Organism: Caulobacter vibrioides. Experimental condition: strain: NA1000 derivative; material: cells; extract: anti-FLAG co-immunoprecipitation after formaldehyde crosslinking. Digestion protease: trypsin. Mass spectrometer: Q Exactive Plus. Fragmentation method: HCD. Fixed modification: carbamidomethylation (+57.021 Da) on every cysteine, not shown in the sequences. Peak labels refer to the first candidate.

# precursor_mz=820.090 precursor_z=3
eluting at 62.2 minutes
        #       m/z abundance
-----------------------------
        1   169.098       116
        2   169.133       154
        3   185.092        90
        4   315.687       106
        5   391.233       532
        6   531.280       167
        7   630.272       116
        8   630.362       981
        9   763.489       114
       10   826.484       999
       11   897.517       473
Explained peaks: 391.233 [y3], 630.362 [y6], 315.687 [y6(2+)], 826.484 [y8], 897.517 [y9], 531.280 [b5], 169.098 [internal AP], 185.092 [internal PS]
Best match: SSDKIPSLFGDDDALAPVPAAPFK
Confidence: 0.60